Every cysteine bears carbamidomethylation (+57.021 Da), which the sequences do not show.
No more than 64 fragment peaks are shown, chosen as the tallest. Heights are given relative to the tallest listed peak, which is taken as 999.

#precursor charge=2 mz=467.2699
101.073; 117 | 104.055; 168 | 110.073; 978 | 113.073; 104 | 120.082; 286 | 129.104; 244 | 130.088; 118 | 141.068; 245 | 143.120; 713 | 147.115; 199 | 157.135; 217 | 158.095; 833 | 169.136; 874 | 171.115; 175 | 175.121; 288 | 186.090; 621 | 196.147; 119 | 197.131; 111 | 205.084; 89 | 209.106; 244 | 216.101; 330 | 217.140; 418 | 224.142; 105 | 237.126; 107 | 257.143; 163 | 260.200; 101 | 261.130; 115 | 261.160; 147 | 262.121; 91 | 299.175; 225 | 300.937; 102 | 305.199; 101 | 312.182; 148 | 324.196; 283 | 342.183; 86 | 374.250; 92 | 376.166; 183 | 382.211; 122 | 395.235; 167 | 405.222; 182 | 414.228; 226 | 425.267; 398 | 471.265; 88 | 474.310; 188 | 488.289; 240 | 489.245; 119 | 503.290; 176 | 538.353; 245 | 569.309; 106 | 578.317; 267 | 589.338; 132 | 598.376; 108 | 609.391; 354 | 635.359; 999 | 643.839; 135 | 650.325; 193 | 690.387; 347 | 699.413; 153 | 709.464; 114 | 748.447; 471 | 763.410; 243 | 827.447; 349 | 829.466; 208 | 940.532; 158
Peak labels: y1+ (147.115) | y2+ (260.200) | y4+ (488.289) | y5+ (635.359) | y6+ (748.447) | b2+ (186.090) | b3+ (299.175) | y1-H2O+ (129.104) | y1-NH3+ (130.088) | y4-NH3+ (471.265) | a2+ (158.095) | int NNI (342.183) | int FNN (376.166) | F immonium (120.082)
Putative IDs: {"NAIFNNIK": "99%"}
PTMs: none; Molecular formula: C42H68N12O12; Mass error: +18.5 ppm
Likely interfering peptide: LMSQLHTDVSLR [z=3] - y1+ (175.121) | y4+ (474.310) | y5+ (589.338) | y6+ (690.387) | y7+ (827.447) | y8+ (940.532)

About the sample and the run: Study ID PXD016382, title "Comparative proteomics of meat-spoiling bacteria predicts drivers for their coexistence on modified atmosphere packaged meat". Sample conditions: material: bacterial cells; medium: meat simulation medium; time: exponential growth phase. The digest was prepared with trypsin. These are HCD spectra acquired on Q Exactive HF-X.